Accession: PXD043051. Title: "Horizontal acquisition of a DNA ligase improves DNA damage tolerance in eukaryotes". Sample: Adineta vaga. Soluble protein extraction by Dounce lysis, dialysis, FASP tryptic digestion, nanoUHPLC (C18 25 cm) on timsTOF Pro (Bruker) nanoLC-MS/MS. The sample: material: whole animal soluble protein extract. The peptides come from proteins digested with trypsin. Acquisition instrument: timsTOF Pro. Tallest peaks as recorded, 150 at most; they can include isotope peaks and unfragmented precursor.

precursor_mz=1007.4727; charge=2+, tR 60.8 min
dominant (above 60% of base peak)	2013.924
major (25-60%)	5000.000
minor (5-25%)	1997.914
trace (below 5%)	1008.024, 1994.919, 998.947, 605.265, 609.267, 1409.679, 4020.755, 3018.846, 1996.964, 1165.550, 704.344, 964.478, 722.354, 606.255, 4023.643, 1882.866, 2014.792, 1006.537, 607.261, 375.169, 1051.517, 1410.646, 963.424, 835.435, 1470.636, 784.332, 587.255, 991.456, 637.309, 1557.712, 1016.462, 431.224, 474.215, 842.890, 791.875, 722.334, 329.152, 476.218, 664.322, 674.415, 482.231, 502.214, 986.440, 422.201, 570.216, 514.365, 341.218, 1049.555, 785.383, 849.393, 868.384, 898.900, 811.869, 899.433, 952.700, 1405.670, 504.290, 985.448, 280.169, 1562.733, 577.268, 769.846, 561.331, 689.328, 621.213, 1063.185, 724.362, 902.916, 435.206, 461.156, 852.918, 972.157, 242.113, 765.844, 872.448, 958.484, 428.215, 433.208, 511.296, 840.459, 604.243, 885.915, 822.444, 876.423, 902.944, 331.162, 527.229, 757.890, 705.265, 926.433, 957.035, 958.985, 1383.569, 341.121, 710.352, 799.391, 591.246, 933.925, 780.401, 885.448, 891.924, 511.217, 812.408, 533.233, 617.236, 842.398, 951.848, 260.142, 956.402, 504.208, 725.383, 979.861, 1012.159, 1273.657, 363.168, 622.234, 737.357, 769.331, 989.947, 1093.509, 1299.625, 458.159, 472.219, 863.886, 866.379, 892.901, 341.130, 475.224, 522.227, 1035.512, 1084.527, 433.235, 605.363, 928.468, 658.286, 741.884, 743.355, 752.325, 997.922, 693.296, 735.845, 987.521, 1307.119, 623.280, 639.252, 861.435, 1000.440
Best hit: MKDTEPFNSELLSSMER (90%)
Chemical formula: C84H136N22O31S2 | Mass error: +6.2 ppm | Explained intensity: 55% | Bonds covered: 13 of 16 | Residues the ladder does not order: P6-F7, M15-R17
Identified fragments: 260.142 = b2, 375.169 = b3, 435.206 = y3, 476.218 = b4, 522.227 = y4, 577.268 = a5, 587.255 = b5-H2O, 591.246 = y5-H2O, 605.265 = b5, 609.267 = y5, 704.344 = y6-H2O, 722.354 = y6, 811.869 = y14-NH3^2, 835.435 = y7, 849.393 = b7, 963.424 = b8, 964.478 = y8, 998.947 = parent-NH3^2, 1051.517 = y9, 1165.550 = y10, 1405.670 = b12, 1409.679 = y12, 1562.733 = b14-NH3, 1882.866 = y16, 2013.924 = parent